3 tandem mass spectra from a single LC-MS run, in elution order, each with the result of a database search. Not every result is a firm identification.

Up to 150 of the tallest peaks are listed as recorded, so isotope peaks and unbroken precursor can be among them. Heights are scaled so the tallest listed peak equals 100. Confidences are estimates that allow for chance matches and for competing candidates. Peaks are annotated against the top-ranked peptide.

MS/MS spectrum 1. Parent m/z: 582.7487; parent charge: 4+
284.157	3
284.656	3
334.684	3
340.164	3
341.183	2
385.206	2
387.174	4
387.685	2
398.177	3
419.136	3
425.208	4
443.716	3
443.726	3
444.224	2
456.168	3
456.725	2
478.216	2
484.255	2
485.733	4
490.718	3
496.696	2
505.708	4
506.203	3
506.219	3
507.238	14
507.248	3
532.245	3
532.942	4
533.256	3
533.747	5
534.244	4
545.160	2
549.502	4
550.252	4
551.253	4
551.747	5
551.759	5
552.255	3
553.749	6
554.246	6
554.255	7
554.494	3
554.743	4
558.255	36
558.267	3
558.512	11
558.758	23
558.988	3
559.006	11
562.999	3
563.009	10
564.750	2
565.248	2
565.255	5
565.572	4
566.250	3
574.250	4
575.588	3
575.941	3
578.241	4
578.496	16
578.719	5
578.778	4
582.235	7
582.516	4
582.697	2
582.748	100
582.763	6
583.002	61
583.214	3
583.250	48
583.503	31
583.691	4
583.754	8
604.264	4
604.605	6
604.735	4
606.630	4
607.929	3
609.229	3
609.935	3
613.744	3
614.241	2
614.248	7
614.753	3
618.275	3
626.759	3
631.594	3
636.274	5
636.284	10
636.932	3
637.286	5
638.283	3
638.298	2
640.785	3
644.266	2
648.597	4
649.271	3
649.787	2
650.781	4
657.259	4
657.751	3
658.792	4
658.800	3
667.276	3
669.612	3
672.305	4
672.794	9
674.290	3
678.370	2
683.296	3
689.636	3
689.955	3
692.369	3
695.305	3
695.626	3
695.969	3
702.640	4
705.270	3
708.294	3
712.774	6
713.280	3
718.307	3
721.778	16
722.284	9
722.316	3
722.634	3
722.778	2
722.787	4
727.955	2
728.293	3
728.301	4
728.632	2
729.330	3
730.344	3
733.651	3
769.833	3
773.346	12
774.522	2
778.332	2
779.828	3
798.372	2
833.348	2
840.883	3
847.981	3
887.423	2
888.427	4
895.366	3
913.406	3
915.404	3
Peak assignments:
507.24  y5
636.28  y6 +E
773.35  y7 +H
387.17  y7(2+)
443.72  y8(2+) +I
551.76  y10(2+) +SE
895.37  b7
505.71  b8(2+) +D
613.74  b10(2+) +TD
657.26  b11(2+) +S
721.78  b12(2+) +E
778.33  b13(2+) +I
607.93  b15(3+) +HE
636.93  b16(3+) +S
727.96  b19(3+) +ASD
618.28  y6-H2O
650.78  y12-H2O(2+)
708.29  y13-H2O(2+)
284.16  b5-H3PO4(2+)
456.73  b8-H3PO4(2+)
496.70  b8-H2O(2+)
564.75  b10-H3PO4(2+)
604.74  b10-H2O(2+)
672.79  b12-H3PO4(2+)
712.77  b12-H2O(2+)
729.33  b13-H3PO4(2+)
558.26  precursor-H3PO4(4+)
578.24  precursor-H2O(4+)
578.50  precursor-NH3(4+)
582.75  precursor(4+)
552.26  y10(2+) M+1
565.25  b10-H3PO4(2+) M+1
583.00  precursor(4+) M+1
583.25  precursor(4+) M+2
583.50  precursor(4+) M+3
614.24  b10(2+) M+1
637.29  y6 M+1
638.28  y6 M+2
713.28  b12-H2O(2+) M+1
722.28  b12(2+) M+1
728.29  b19(3+) M+1
728.63  b19(3+) M+2
Peptide call: RQRGS(+79.97)ETDTDSEIHESASDK
Confidence: low
Could also be: RQRGSETDT(+79.97)DSEIHESASDK (very low); RQRGSET(+79.97)DTDSEIHESASDK (very low)
Taxon: Homo sapiens

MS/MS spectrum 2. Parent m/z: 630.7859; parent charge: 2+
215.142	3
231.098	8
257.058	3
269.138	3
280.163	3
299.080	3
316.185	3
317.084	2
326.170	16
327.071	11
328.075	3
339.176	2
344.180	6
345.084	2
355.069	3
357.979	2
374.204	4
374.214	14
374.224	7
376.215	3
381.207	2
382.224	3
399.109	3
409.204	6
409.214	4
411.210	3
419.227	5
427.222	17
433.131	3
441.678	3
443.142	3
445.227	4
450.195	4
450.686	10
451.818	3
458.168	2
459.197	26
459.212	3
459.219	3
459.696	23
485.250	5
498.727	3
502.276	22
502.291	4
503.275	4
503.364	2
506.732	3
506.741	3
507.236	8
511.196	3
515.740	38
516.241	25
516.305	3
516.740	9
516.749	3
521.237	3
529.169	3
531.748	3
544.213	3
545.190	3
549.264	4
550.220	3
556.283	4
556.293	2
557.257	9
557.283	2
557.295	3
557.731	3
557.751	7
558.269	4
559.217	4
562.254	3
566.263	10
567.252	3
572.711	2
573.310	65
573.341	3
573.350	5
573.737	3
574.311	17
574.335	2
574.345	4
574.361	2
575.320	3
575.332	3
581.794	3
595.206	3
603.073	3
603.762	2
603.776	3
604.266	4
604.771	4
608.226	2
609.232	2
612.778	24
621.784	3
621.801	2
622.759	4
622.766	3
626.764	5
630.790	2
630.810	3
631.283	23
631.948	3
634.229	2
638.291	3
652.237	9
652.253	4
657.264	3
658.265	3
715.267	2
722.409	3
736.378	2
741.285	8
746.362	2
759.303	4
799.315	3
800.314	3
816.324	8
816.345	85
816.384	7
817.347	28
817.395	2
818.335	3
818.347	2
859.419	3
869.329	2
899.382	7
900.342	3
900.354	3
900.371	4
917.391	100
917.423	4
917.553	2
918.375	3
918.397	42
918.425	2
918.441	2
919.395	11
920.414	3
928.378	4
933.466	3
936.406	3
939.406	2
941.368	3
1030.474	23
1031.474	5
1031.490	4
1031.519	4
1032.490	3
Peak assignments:
374.21  y3 +AQR
502.28  y4 +Q
573.31  y5 +A
816.35  y6 +Y(+79.97)
917.39  y7 +T
459.20  y7(2+)
1030.47  y8 +L
515.74  y8(2+)
566.26  y9(2+) +T
231.10  b2 +ET
344.18  b3 +L
445.23  b4 +T
759.30  b6 +Y(+79.97)A
485.25  y4-NH3
556.28  y5-NH3
799.32  y6-NH3
899.38  y7-H2O
900.35  y7-NH3
450.20  y7-H2O(2+)
450.69  y7-NH3(2+)
506.73  y8-H2O(2+)
557.26  y9-H2O(2+)
557.75  y9-NH3(2+)
326.17  b3-H2O
427.22  b4-H2O
741.29  b6-H2O
941.37  b8-NH3
316.19  a3
581.79  precursor-H3PO4(2+)
621.78  precursor-H2O(2+)
630.79  precursor(2+)
327.07  int(TY(+79.97)-H2O)
345.08  int(TY(+79.97))
458.17  int(LTY(+79.97))
559.22  int(TLTY(+79.97))
328.08  int(TY(+79.97)-H2O) M+1
459.70  y7(2+) M+1
503.28  y4 M+1
516.24  y8(2+) M+1
516.74  y8(2+) M+2
557.28  y5-NH3 M+1
817.35  y6 M+1
818.35  y6 M+2
1031.47  y8 M+1
Peptide call: ETLTY(+79.97)AQAQR
Confidence: very high
Modified residues: phosphorylation on Y5; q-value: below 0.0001

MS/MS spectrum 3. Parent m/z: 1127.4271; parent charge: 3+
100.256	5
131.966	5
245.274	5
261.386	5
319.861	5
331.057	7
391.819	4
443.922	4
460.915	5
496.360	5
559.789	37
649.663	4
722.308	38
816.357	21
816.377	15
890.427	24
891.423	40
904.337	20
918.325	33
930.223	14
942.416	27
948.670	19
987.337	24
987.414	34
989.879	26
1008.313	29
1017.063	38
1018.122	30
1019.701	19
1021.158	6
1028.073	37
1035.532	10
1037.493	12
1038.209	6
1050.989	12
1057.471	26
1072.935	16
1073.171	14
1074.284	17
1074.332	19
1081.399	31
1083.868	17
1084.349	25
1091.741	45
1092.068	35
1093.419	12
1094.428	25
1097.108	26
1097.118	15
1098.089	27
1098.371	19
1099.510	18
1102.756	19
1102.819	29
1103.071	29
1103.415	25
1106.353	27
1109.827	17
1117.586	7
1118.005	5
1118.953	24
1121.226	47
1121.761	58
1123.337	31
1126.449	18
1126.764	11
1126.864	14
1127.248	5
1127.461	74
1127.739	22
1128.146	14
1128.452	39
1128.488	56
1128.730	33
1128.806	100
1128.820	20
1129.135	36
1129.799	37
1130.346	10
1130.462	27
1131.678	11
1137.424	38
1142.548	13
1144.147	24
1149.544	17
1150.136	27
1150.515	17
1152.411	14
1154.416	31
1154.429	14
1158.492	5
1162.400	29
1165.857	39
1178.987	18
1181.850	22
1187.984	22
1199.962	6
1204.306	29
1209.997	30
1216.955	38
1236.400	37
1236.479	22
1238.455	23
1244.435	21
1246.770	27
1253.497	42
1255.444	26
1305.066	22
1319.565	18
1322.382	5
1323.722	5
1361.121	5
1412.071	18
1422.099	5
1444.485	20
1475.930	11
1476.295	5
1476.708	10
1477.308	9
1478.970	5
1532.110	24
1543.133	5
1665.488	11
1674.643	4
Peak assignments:
1236.40  y10
816.36  b9
1057.47  b12 +GPS
1121.76  precursor-NH3(3+)
Peptide call: FPSGNQGGAGPSQGSGGGTGGSVY(+79.97)TEDNDDDLY(+79.97)G
Confidence: low
Could also be: FPSGNQGGAGPSQGSGGGTGGS(+79.97)VYTEDNDDDLY(+79.97)G (very low)

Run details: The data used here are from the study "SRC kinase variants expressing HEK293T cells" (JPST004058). Sample origin: Homo sapiens. Digestion enzyme: trypsin.